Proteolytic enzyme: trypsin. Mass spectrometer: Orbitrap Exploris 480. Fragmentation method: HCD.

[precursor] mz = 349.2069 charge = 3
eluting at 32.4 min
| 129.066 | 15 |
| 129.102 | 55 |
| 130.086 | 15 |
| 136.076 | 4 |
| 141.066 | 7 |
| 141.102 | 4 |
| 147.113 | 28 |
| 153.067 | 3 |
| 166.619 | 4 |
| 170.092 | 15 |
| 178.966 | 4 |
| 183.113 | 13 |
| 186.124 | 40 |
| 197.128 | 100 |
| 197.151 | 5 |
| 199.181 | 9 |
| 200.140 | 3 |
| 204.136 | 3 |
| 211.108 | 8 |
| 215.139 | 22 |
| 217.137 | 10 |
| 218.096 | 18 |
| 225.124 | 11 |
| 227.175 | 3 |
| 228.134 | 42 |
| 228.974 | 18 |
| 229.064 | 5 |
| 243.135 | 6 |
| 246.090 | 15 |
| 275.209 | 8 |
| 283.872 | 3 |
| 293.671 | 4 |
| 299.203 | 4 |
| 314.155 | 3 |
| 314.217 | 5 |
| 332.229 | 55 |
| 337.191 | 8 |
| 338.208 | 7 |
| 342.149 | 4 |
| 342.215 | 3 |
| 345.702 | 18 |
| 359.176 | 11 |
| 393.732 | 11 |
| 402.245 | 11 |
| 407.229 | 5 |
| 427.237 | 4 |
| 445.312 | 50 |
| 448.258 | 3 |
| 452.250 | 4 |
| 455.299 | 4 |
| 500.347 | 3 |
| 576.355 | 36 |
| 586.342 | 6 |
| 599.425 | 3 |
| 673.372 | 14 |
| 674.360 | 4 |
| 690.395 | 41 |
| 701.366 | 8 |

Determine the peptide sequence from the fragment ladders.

Charge 3+ and m/z 349.2069 put the neutral mass of the precursor at 1044.599 Da.

y ladder from the C-terminus, baseline water + proton = 19.018:
y1 147.113: +128.095 = K
y2 275.209: +128.096 = K
y3 332.229: +57.020 = G
y4 445.312: +113.083 = L/I
y5 576.355: +131.043 = M
y6 690.395: +114.040 = N
MH+ exceeds the last y ion by 355.21, corresponding to residues left unassigned

Sequence with mass gaps: <355.21>NMLGKK. L = Leu or Ile.

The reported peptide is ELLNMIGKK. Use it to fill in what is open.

The gap of 355.21 is ELL, calculated 355.211.
Its calculated mass is 1044.600 Da, and the precursor gives 1044.599.

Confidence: 99%
Annotated peaks: 129.102 y1-H2O, 332.229 y3, 445.312 y4, 228.134 internal-LN, 690.395 y6, 186.124 internal-GK, 576.355 y5, 147.113 y1, 215.139 a2, 345.702 y6++, 218.096 internal-NM-CO, 130.086 y1-NH3, 246.090 internal-NM, 673.372 y6-NH3, 402.245 y7++, 359.176 internal-LNM, 393.732 y7-NH3++, 225.124 b2-H2O, 199.181 internal-LL-CO, 337.191 y6-NH3++, 275.209 y2, 338.208 b3-H2O, 243.135 b2, 314.217 y3-H2O, 166.619 y3++, 452.250 b4-H2O, 200.140 internal-LN-CO, 227.175 internal-LL